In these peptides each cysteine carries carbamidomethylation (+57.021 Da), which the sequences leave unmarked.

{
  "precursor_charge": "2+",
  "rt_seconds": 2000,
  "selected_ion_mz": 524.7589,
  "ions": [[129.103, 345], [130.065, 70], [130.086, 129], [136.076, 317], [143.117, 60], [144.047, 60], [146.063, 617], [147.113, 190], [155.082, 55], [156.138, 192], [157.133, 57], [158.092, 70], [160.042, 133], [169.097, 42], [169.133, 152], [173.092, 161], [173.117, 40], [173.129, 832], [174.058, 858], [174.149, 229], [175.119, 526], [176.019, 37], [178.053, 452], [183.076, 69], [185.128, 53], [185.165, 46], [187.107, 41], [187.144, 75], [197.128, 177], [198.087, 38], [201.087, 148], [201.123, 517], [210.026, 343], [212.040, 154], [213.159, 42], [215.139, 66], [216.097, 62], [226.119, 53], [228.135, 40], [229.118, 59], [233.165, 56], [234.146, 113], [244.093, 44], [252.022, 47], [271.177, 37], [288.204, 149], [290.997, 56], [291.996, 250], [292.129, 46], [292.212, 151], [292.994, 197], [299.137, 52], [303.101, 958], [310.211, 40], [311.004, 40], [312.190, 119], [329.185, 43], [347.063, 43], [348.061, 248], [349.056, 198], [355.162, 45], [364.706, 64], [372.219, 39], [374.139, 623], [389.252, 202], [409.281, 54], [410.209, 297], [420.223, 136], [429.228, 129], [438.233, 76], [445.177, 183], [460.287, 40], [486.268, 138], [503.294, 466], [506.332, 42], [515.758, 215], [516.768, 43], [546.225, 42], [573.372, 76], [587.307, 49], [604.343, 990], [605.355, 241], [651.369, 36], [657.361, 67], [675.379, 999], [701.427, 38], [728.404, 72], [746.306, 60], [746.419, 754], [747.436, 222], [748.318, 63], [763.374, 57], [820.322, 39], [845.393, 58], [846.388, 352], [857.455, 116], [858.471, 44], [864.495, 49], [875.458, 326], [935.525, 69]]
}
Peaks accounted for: 146.063 is a1 | 155.082 is AT-H2O internal | 158.092 is y1-NH3 | 173.092 is AT internal | 174.058 is b1 | 175.119 is y1 | 183.076 is EA-H2O internal | 187.144 is TL-CO internal | 197.128 is TL-H2O internal | 198.087 is TN-H2O internal | 201.087 is EA internal | 215.139 is TL internal | 216.097 is TN internal | 271.177 is y2-NH3 | 288.204 is y2 | 303.101 is b2 | 329.185 is y6-H2O^2+ | 364.706 is y7-H2O^2+ | 374.139 is b3 | 389.252 is y3 | 429.228 is y8-H2O^2+ | 438.233 is y8^2+ | 445.177 is b4 | 486.268 is y4-NH3 | 503.294 is y4 | 515.758 is precursor-H2O^2+ | 546.225 is b5 | 604.343 is y5 | 675.379 is y6 | 728.404 is y7-H2O | 746.419 is y7 | 857.455 is y8-H2O | 875.458 is y8
Candidate peptides:
1. [+42.0106]-MEAATNTLR [99%]
PTMs: acetylation on the N-terminus
Formula: C42H73N13O16S
Calculated mass: 1047.5019 Da
Precursor error: +1.3 ppm
Matched intensity: 53%
Backbone bonds with an ion: 8 of 8
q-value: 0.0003
Protein match: CUE domain-containing protein (DDB_G0283007, Q54RN9)
Protein positions: 1-9
Measured neutral mass: 1047.503 Da
Probable second peptide in the scan: IAYQLLATR, charge 2, m/z 524.81; its peaks: 185.128 is b2 | 460.287 is y4 | 573.372 is y5 | 701.427 is y6 | 864.495 is y7

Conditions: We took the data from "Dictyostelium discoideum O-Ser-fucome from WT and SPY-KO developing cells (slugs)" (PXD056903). Species sampled: Dictyostelium discoideum. The sample: strain: AX3; genotype: wild type; treatment: immunoprecipitation with anti-O-Ser-fucose antibody; extract: anti-FOS immunoprecipitate. Proteins were digested with trypsin. Recorded with HCD fragmentation (instrument: Q Exactive Plus).